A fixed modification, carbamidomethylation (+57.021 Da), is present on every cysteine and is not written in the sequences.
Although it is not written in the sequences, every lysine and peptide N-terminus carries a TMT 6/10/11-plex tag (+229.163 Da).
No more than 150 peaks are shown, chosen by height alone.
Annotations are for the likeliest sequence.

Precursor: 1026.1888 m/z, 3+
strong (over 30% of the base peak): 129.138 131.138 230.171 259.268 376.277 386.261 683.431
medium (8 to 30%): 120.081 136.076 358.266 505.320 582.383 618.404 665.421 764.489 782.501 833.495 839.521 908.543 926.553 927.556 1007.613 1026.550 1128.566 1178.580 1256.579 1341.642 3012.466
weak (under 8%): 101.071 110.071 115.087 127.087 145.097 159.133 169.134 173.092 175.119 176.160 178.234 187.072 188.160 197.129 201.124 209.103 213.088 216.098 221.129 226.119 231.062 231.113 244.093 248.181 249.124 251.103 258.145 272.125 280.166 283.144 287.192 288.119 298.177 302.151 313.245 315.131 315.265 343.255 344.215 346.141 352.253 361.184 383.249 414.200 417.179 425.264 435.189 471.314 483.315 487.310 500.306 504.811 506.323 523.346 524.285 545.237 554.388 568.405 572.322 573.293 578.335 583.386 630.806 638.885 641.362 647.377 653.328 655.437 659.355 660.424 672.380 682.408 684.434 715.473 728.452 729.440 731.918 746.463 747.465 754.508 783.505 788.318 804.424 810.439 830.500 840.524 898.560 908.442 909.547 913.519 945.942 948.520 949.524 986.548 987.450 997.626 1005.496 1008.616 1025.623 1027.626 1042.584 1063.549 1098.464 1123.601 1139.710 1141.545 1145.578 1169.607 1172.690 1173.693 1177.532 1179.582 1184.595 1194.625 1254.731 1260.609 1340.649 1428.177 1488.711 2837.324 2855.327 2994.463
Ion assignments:
376.277,y_1+ +K
505.320,y_2+ +E
618.404,y_3+ +I
746.463,y_4+ +Q
833.495,y_5+ +S
948.520,y_6+ +D
1063.549,y_7+ +D
1178.580,y_8+ +N[Deamidated]
1341.642,y_9+ +Y
1488.711,y_10+ +F
287.192,b_1+ +G
386.261,b_2+ +V
483.315,b_3+ +P
582.383,b_4+ +V
683.431,b_5+ +T
782.501,b_6+ +V
839.521,b_7+ +G
926.553,b_8+ +S
1172.690,b_10+ +VF
487.310,y_2-H2O+
728.452,y_4-H2O+
729.440,y_4-NH3+
665.421,b_5-H2O+
764.489,b_6-H2O+
908.543,b_8-H2O+
1007.613,b_9-H2O+
358.266,a_2+
554.388,a_4+
655.437,a_5+
754.508,a_6+
898.560,a_8+
145.097,int(TA-CO)
169.134,int(VP-CO)
173.092,int(TA)
187.072,int(AD)
197.129,int(VP)
201.124,int(VT)
216.098,int(SQ)
221.129,int(FT-CO)
231.062,int(N[Deamidated]D)
231.113,int(FT-H2O)
244.093,int(DQ)
249.124,int(FT)
258.145,int(TVG)
280.166,int(PVT-H2O)
288.119,int(TAD)
298.177,int(PVT)
315.131,int(ADQ)
435.189,int(FTAD)
101.071,Imm-Q
120.081,Imm-F
136.076,Imm-Y
230.171,tag ion
129.138,tag reporter
131.138,tag reporter
506.323,y_2+ isotope
583.386,b_4+ isotope
684.434,b_5+ isotope
747.465,y_4+ isotope
783.505,b_6+ isotope
840.524,b_7+ isotope
909.547,b_8-H2O+ isotope
927.556,b_8+ isotope
949.524,y_6+ isotope
1008.616,b_9-H2O+ isotope
1173.693,b_10+ isotope
1179.582,y_8+ isotope
Matches:
  GVPVTVGSVFTADQFYN[Deamidated]DDSQIEK at M+1 (confidence 0.85)
  GVPVTVGSVFTADQ[Deamidated]FYN[Deamidated]DDSQIEK (confidence 0.05)
PTMs: deamidation on N17
Elemental formula: C132[13C]8H213N29[15N]2O46
Intensity explained: 66%
Bonds covered: 19 of 23
Species: Bacillus subtilis
Observed mass: 3075.545 Da (M+1 peak)
Residues the ladder does not order: V9-F10, T11-Q14

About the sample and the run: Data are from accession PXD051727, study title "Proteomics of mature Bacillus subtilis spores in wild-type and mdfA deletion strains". The sample analysed here came from Bacillus subtilis PY79. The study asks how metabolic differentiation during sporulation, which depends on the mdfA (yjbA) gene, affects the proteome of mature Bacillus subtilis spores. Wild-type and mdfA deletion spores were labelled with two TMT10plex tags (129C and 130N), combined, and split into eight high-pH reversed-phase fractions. Conditions of this sample: strain: PY79; material: mature spores; extract: high pH reversed-phase peptide fraction; fraction: 3. For digestion, trypsin was used. For these measurements the instrument was Orbitrap Fusion.